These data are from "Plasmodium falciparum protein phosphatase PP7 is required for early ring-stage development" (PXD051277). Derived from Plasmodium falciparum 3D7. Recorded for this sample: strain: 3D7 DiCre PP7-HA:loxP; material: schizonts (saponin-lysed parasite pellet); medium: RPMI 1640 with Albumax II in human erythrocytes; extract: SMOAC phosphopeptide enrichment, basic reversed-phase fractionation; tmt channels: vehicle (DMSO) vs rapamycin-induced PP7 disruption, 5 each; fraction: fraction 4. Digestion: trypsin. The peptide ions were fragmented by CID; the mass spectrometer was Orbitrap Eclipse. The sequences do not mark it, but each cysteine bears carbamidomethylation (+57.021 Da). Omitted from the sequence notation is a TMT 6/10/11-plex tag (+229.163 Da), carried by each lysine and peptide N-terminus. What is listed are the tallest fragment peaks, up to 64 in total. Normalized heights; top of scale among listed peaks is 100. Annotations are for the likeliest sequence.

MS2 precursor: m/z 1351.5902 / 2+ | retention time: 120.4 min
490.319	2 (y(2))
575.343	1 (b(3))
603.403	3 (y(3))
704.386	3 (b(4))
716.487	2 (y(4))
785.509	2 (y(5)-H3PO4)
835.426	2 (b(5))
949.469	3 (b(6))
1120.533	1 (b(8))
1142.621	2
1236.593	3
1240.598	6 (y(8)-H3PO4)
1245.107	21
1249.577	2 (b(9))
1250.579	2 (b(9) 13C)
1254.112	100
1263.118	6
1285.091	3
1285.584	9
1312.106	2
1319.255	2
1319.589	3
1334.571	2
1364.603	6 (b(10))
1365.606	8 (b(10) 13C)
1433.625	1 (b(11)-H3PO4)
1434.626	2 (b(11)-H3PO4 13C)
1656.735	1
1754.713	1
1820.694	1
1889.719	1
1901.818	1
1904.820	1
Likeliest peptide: TMLEMNGNEDS[+79.9663]CQS[+79.9663]IINK
Chance of being right: 99%
Modifications: phosphorylation on S11 and phosphorylation on S14 | Monoisotopic mass: 2701.1606 Da | Share of listed intensity explained: 22% | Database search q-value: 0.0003 | From protein: At4g15545-like C-terminal domain-containing protein (PF3D7_0914400, Q8I308) | Protein positions: 138-155 | Taxon: Plasmodium falciparum | Stretches of unproven order: T1-L3, G7-N8, S11-S14, N17-K18